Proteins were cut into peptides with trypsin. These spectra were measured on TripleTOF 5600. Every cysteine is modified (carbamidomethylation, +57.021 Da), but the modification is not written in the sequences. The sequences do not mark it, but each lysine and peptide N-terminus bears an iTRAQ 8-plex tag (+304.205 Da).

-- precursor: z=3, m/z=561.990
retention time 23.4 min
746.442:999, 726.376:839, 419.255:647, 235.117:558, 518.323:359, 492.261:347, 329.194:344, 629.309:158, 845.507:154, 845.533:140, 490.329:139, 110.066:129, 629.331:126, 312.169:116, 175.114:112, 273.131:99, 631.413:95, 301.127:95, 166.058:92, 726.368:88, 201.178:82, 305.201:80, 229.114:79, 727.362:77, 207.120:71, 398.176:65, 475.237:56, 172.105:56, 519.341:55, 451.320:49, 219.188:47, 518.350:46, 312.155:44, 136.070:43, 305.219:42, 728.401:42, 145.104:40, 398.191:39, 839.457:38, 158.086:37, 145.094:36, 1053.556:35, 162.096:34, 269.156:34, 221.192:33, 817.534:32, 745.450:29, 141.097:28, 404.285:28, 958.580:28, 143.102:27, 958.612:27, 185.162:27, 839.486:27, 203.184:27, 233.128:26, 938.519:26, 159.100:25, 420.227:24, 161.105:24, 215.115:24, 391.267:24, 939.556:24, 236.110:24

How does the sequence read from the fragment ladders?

Taking the precursor at m/z 561.990 with its charge of 3+, we get a neutral mass of 1682.948 Da.

y ladder from the C-terminus, baseline water + proton = 19.018:
y(n) 329.194: +310.176 = a gap, not read here
y(n) 492.261: +163.067 = Y
y(n) 629.309: +137.048 = H
y(n) 726.368: +97.059 = P
y(n) 839.457: +113.089 = L/I
y(n) 938.519: +99.062 = V
y(n) 1053.556: +115.037 = D
From: last y ion; to: whole peptide (MH+); difference: 630.40 = a gap, not read here

b fragments, read from the N-terminus, starting with one proton (1.007):
b1 419.255: +418.248 = N with the terminal +304.21
b2 518.323: +99.068 = V
b3 631.413: +113.090 = L/I
b4 746.442: +115.029 = D
b5 845.507: +99.065 = V
b6 958.580: +113.073 = L/I

The steps fix NVLDVLPHY[310.176], where a mass stands for residues that they leave open. Any L could be I.

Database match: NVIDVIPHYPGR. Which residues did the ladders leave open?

310.176 = PGR (calculated 310.175)
Peptide mass: 1682.941 Da (calculated).

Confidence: confident
Identified fragments: y2-NH3+ = 215.115; int. PH = 235.117; y3-NH3+ = 312.169; y3+ = 329.194; a1+ = 391.267; b1+ = 419.255; y7++ = 420.227; y4-NH3+ = 475.237; a2+ = 490.329; y4+ = 492.261; b2+ = 518.323; y5+ = 629.309; b3+ = 631.413; y6+ = 726.368; b4+ = 746.442; y7+ = 839.457; b5+ = 845.507; y8+ = 938.519; b6+ = 958.580; y9+ = 1053.556